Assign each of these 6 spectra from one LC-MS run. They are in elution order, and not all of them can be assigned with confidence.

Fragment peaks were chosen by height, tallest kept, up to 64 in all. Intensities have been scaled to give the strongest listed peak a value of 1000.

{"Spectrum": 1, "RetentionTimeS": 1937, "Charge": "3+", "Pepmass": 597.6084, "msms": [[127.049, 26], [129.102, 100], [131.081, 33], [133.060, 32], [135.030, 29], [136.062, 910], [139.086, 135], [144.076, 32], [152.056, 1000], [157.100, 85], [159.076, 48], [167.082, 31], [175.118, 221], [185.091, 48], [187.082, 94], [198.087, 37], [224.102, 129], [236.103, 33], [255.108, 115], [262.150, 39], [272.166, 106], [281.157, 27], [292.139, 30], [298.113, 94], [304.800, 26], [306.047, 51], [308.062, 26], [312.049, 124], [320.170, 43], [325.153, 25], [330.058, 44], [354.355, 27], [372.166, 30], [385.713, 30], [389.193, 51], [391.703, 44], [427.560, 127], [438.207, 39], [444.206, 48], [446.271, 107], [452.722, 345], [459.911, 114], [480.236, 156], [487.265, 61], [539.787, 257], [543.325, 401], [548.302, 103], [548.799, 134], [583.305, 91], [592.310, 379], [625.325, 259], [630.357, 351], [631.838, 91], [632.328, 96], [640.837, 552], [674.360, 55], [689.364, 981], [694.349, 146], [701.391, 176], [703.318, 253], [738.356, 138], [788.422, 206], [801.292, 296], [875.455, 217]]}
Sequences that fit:
#1 RYS[Phospho]SSGTPSSASPALSR, probability 35%
#2 RYSSSGT[Phospho]PSSASPALSR, probability 30%
#3 RYSS[Phospho]SGTPSSASPALSR, probability 20%
#4 RYSSS[Phospho]GTPSSASPALSR, probability 15%
The doubt is over which residue is modified.
Observed mass: 1789.803 Da
Labelled peaks, assuming the first:
175.118 → y1
262.150 → y2
446.271 → y4
543.325 → y5
272.166 → y5^2+
630.357 → y6
701.391 → y7
788.422 → y8
875.455 → y9
320.170 → b2
385.713 → y8-H2O^2+
389.193 → b3-H3PO4
801.292 → b7-H2O

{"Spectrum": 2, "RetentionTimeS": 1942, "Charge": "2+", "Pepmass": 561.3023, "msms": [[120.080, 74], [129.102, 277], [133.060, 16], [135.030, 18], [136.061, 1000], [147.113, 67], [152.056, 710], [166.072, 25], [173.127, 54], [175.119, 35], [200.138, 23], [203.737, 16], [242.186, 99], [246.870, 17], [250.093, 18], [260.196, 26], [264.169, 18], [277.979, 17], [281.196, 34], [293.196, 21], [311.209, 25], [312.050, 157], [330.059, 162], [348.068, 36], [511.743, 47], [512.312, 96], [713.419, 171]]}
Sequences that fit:
#1 KLS[Phospho]PGPTTLK, probability 90%
Modifications: phosphorylation on S3; Mass error: +0.6 ppm; Explained intensity: 23%; Bond coverage: 4 of 9; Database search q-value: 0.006; Observed mass: 1120.590 Da
Labelled peaks:
147.113 → y1
260.196 → y2
713.419 → y7
242.186 → b2
129.102 → y1-H2O
311.209 → b3-H3PO4
512.312 → prec-H3PO4^2+

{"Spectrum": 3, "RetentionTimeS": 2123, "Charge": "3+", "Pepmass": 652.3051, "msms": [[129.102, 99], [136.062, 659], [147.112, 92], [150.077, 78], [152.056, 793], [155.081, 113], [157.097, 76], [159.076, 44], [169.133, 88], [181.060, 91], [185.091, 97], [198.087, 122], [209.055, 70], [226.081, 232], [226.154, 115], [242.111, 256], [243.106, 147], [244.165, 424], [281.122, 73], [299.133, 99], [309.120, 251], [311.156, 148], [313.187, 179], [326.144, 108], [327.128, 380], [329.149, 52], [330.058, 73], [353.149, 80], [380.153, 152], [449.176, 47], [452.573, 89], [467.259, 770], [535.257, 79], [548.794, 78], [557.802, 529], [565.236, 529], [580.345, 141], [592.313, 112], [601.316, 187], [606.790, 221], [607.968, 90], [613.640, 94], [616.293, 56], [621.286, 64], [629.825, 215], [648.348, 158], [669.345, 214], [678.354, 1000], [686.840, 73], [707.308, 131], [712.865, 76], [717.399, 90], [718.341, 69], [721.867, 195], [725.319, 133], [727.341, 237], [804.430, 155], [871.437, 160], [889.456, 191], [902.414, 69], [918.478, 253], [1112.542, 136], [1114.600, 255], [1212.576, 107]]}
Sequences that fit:
#1 QNTASPGSPVNSHLPGS[Phospho]PK, probability 99%
Modifications: phosphorylation on S17; Mass error: -0.6 ppm; Explained intensity: 64%; Bond coverage: 7 of 18; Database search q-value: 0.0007; Observed mass: 1953.893 Da
Labelled peaks:
147.112 → y1
244.165 → y2
565.236 → y5
902.414 → y8
1212.576 → y11
606.790 → y11^2+
727.341 → y14^2+
243.106 → b2
129.102 → y1-H2O
226.154 → y2-H2O
313.187 → y3-H3PO4
157.097 → y3-H3PO4^2+
467.259 → y5-H3PO4
580.345 → y6-H3PO4
717.399 → y7-H3PO4
804.430 → y8-H3PO4
918.478 → y9-H3PO4
1114.600 → y11-H3PO4
557.802 → y11-H3PO4^2+
601.316 → y12-H3PO4^2+
629.825 → y13-H3PO4^2+
678.354 → y14-H3PO4^2+
718.341 → y14-H2O^2+
721.867 → y15-H3PO4^2+
226.081 → b2-NH3
326.144 → b3-H2O
327.128 → b3-NH3
725.319 → b8-H2O
686.840 → b14-H2O^2+
155.081 → internal PG
159.076 → internal AS
185.091 → internal SP
242.111 → internal SPG
535.257 → internal PVNSH
648.348 → internal PVNSHL

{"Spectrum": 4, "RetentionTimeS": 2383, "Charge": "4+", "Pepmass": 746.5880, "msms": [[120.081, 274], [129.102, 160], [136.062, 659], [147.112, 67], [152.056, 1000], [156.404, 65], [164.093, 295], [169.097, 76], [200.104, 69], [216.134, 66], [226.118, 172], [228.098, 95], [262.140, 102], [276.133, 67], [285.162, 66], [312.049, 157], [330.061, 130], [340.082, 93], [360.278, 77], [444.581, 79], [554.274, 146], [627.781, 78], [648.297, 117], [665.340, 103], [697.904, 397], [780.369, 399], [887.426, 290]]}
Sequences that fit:
#1 SAS[Phospho]PTIEAQGTSPAHDNIAFQDSTSKDK, probability 30%
#2 SASPTIEAQGTS[Phospho]PAHDNIAFQDSTSKDK, probability 15%
#3 S[Phospho]ASPTIEAQGTSPAHDNIAFQDSTSKDK, probability 10%
#4 something unlisted, probability 45%
The doubt is over which residue is modified.
Observed mass: 2982.323 Da
Labelled peaks, assuming the first:
147.112 → y1
262.140 → y2
665.340 → y6
780.369 → y7
887.426 → y16^2+
129.102 → y1-H2O
228.098 → b3-H3PO4
120.081 → imm(F)

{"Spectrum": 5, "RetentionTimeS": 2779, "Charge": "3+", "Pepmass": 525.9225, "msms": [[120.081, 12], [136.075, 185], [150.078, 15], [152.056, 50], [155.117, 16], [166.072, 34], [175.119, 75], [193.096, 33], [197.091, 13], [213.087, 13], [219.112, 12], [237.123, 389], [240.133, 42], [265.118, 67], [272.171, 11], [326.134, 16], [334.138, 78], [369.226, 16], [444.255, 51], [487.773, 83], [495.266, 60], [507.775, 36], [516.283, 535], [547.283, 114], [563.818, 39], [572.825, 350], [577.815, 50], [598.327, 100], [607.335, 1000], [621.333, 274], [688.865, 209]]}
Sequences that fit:
#1 TYS[Phospho]LGSALRPSTSR, probability 99%
Modifications: phosphorylation on S3; Mass error: +0.2 ppm; Explained intensity: 80%; Bond coverage: 7 of 13; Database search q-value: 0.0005; Observed mass: 1574.746 Da
Labelled peaks:
175.119 → y1
547.283 → y5
444.255 → y8^2+
487.773 → y9^2+
516.283 → y10^2+
572.825 → y11^2+
265.118 → b2
563.818 → y11-H2O^2+
607.335 → y12-H3PO4^2+
688.865 → y13-H3PO4^2+
334.138 → b3-H3PO4
237.123 → a2
136.075 → imm(Y)

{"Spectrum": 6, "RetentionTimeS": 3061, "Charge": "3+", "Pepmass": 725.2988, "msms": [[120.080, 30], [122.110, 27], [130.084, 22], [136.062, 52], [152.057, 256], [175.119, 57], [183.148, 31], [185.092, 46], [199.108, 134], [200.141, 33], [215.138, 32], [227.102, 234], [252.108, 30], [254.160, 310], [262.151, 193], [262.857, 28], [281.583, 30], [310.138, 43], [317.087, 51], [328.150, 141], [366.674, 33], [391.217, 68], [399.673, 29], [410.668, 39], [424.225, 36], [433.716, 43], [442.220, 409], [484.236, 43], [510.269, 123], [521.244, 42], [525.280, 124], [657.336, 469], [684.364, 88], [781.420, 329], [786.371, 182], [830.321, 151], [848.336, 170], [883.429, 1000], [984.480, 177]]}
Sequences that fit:
#1 RPTS[Phospho]TSSS[Phospho]PETPEFSTFR, probability 30%
#2 RPTSTSS[Phospho]S[Phospho]PETPEFSTFR, probability 15%
#3 RPT[Phospho]STSSS[Phospho]PETPEFSTFR, probability 15%
#4 RPTST[Phospho]SSS[Phospho]PETPEFSTFR, probability 10%
#5 something unlisted, probability 30%
The doubt is over which residue is modified.
Observed mass: 2172.875 Da
Labelled peaks, assuming the first:
175.119 → y1
510.269 → y4
657.336 → y5
786.371 → y6
883.429 → y7
442.220 → y7^2+
984.480 → y8
254.160 → b2
484.236 → y8-NH3^2+
424.225 → b4-H3PO4
525.280 → b5-H3PO4
199.108 → internal PT
227.102 → internal PE
310.138 → internal PET-H2O
328.150 → internal PET
120.080 → imm(F)

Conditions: Sample origin: Homo sapiens. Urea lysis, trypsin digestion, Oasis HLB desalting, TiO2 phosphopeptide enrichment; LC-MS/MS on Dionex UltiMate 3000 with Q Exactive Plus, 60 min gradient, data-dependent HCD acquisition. The sample: material: cancer cell line. Proteins were proteolysed with trypsin. Tandem mass spectra were obtained on Q Exactive Plus.